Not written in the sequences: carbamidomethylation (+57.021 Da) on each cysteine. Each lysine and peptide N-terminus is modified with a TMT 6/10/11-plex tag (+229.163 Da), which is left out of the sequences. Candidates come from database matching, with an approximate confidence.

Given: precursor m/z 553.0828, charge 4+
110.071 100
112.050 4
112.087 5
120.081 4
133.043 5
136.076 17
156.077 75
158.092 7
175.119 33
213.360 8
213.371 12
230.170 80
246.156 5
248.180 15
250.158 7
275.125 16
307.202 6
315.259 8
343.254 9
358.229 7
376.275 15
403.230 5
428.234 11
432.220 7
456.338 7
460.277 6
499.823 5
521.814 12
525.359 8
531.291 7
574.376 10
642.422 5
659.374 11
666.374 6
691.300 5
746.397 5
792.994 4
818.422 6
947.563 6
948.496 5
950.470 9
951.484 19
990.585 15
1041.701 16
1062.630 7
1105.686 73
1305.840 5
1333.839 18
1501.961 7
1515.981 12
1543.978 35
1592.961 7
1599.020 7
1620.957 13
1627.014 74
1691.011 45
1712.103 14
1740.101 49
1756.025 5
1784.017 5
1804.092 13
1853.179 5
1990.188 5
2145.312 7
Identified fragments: no ion series assigned
Peptide call: unidentified
Observed mass: 2208.302 Da

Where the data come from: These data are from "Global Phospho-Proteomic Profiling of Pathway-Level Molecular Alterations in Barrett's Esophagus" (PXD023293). The sample was sourced from Homo sapiens. Experimental condition: material: esophageal biopsy; multiplexed: Barrett's esophagus, paired adjacent normal and non-Barrett's control biopsies. Proteolytic enzyme: trypsin. For these measurements the instrument was Q Exactive HF-X. Processing: isotope clusters collapsed and converted to charge 1; other peaks left as measured.